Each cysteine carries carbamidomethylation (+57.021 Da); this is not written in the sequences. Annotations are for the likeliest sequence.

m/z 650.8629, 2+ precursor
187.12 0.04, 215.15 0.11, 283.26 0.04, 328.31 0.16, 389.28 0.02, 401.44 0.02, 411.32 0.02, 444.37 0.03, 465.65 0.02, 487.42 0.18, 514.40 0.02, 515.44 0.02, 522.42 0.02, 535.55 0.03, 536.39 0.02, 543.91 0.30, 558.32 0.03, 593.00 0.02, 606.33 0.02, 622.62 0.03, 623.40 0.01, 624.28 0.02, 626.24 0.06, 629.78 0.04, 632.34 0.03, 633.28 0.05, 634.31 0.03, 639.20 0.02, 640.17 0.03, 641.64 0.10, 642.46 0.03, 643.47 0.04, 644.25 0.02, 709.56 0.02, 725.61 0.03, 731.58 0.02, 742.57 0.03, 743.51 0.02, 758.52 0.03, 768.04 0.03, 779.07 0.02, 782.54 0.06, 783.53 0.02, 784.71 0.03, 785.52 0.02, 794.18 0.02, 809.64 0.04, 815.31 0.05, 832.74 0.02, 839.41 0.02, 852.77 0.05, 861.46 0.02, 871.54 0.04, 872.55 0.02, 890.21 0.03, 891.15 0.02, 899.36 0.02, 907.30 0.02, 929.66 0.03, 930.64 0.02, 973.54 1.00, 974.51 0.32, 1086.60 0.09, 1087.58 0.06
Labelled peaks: 389.28: y3 +ELK; 973.54: y8; 487.42: y8^2+; 1086.60: y9 +I; 543.91: y9^2+; 215.15: b2 +TL; 328.31: b3 +I; 187.12: a2; 643.47: a6; 641.64: parent-H2O^2+; 974.51: y8 13C; 1087.58: y9 13C
Shortlist:
1. TLIPDMIQELK (90%)
Modifications: none
Chemical formula: C58H101N13O18S
Precursor mass error: +0.3 ppm
Matched intensity: 64%
Bond coverage: 3 of 10
Neutral mass: 1299.711 Da
Order not fixed by the main ion series: T1-L2, P4-Q8, E9-K11

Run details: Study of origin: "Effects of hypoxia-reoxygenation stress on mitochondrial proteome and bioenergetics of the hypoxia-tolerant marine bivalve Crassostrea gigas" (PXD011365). Sample source (organism): Magallana gigas. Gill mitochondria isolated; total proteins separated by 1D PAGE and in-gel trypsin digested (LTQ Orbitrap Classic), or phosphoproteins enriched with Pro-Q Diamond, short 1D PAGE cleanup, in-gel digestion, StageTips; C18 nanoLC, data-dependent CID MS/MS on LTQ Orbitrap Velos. Conditions of this sample: material: gill mitochondria; extract: phosphoprotein-enriched mitochondrial proteins. Proteolysis was carried out with trypsin. Fragment masses are of low resolution, good to about 0.5 m/z.